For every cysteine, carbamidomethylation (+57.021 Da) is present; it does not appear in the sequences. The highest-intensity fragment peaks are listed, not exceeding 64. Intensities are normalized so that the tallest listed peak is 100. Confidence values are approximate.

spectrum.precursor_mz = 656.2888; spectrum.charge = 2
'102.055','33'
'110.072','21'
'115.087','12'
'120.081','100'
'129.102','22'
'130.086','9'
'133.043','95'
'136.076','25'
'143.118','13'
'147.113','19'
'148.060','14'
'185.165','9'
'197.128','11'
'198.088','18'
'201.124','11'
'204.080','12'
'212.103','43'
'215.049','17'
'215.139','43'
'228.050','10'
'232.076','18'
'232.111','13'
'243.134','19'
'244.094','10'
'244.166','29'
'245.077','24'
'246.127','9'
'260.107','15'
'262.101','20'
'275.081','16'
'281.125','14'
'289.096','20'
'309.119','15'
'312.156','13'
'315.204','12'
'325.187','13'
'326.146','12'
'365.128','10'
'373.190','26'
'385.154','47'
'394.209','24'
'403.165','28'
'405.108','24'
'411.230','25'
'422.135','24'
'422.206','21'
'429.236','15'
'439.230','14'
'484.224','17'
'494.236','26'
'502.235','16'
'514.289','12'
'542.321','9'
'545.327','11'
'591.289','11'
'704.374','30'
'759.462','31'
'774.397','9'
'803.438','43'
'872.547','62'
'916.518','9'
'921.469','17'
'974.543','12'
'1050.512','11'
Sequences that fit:
1. EICVLAGFCNE	near certain, 99%
Mods: only the fixed ones | Molecular formula: C55H86N14O19S2 | Mass error: -0.4 ppm | Bond coverage: 6 of 10 | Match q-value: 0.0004 | Neutral mass: 1310.563 Da
Fragment matches: 120.081 = F immonium, 133.043 = C(cam) immonium, 385.154 = b3-H2O, 215.139 = a2, 102.055 = a1, 403.165 = b3, 373.190 = int ICV, 422.135 = y3, 245.077 = y2-NH3, 405.108 = y3-NH3, 262.101 = y2, 243.134 = b2, 484.224 = b4-H2O, 502.235 = b4, 148.060 = y1, 244.094 = y2-H2O, 365.128 = int GFC

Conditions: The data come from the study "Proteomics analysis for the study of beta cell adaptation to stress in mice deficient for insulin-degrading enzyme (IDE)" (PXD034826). The material is from Mus musculus. Conditions of this sample: strain: NOD; material: pancreatic islets. The protein sample was treated with trypsin for digestion. The mass spectrometer was timsTOF. Peaks come from MaxQuant's processed lists, in which most multiply charged fragments are given as 1+.